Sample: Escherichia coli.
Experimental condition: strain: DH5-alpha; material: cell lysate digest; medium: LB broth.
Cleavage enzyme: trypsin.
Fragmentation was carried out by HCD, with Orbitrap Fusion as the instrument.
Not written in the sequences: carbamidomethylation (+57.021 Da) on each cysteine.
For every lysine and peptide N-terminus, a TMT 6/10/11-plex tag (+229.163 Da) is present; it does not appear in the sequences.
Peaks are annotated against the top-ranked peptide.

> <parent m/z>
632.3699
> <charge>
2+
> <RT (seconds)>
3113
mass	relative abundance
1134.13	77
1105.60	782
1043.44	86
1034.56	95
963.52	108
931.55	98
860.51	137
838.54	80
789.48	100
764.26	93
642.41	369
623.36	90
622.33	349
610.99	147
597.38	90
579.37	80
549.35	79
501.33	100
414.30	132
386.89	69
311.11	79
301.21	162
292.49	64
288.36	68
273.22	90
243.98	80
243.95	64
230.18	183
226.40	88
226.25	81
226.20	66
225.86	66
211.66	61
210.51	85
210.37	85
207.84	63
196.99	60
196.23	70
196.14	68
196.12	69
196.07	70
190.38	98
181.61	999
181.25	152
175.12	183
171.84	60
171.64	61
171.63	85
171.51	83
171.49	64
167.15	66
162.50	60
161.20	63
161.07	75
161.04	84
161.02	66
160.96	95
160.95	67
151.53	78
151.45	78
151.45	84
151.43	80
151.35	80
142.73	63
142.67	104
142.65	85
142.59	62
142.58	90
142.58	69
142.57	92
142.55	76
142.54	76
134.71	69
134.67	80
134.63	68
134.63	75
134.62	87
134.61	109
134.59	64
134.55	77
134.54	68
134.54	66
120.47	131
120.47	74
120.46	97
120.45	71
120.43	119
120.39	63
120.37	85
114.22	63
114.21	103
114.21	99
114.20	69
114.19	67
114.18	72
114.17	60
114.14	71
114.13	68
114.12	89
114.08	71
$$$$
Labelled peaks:
* 642.41 = b4
* 622.33 = y6
* 175.12 = y1
* 860.51 = b6
* 414.30 = b2
* 963.52 = y9
* 789.48 = b5
* 931.55 = b7
* 623.36 = precursor-H2O^2
Peptide call: ALLDFAASAR - 0.85; else another sequence or form - 0.15
Modified residues: only the fixed ones; Mass error: +5.3 ppm; Matched intensity: 15%; Cleavages seen: 7 of 9; Neutral mass: 1262.725 Da; Termini: one end was not made by the enzyme